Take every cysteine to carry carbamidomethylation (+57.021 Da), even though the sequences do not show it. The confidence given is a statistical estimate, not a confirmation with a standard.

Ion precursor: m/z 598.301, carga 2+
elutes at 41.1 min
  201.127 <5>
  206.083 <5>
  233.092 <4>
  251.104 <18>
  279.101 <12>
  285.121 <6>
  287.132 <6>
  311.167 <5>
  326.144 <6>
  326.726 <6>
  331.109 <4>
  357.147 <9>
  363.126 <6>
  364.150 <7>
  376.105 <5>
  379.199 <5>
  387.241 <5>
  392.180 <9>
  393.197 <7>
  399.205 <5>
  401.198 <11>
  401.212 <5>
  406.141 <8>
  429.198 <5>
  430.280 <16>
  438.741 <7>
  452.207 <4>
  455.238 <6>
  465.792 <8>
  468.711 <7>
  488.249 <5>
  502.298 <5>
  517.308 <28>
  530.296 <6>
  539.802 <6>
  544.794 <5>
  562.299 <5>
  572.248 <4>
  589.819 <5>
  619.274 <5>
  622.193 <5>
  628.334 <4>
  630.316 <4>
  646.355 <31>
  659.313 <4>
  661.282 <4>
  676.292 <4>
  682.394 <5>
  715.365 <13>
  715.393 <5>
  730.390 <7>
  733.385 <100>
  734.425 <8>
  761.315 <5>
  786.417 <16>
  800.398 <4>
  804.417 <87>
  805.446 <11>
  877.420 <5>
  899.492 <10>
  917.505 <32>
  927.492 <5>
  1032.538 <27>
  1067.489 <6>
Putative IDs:
1) YDLASESIAAR, 0.99
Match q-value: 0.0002
Identified fragments:
y7	733.385
y8	804.417
y9	917.505
y6	646.355
y5	517.308
y10	1032.538
a2	251.104
y8-H2O	786.417
y4	430.280
y7-H2O	715.365
b2	279.101
y9-H2O	899.492
b3	392.180
b6-H2O	661.282
y6-H2O	628.334

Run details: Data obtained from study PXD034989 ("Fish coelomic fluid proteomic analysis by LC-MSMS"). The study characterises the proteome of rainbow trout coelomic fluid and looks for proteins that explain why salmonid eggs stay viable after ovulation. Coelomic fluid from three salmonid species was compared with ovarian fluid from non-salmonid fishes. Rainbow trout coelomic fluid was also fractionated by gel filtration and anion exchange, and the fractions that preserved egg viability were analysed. Proteins were proteolysed with trypsin. Instrument | timsTOF Pro.